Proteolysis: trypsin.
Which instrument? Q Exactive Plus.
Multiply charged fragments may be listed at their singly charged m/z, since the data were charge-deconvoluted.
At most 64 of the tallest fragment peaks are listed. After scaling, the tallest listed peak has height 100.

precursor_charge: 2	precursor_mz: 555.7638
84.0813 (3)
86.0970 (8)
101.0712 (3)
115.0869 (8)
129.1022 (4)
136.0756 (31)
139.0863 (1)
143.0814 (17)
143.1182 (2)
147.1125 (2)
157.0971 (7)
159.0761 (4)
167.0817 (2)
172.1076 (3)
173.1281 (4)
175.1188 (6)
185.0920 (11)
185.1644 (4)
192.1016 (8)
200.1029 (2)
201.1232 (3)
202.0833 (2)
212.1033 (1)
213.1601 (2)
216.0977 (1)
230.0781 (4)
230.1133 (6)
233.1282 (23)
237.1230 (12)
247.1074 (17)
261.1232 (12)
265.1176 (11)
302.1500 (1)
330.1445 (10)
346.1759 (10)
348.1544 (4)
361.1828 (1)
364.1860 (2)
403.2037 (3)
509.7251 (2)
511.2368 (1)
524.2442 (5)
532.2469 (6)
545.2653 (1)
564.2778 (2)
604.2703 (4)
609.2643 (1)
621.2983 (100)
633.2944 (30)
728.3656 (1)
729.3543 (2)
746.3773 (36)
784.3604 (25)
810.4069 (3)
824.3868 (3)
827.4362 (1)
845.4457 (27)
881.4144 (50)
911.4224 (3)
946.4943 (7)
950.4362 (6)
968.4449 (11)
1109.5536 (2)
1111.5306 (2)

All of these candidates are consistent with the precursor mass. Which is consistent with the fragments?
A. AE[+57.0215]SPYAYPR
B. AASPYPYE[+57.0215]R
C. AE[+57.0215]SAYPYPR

B, which is AASPYPYE[+57.0215]R.

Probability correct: 0.90
Marked peaks: {"y4": 621.30, "y6": 881.41, "Imm-Y": 136.08, "y5": 784.36, "internal-PY-CO": 233.13, "b2": 143.08, "internal-PY": 261.12, "y7": 968.44, "internal-SP": 185.09, "internal-SPY-H2O": 330.14, "a2": 115.09, "internal-SP-CO": 157.10, "b3": 230.11, "y1": 175.12, "y7-H2O": 950.44, "y3": 524.24, "y4-NH3": 604.27, "internal-AS": 159.08, "internal-SPY": 348.15, "internal-SP-H2O": 167.08, "b3-H2O": 212.10, "y8-H2O^2": 511.24, "y2": 361.18, "y4-H2O^2": 302.15}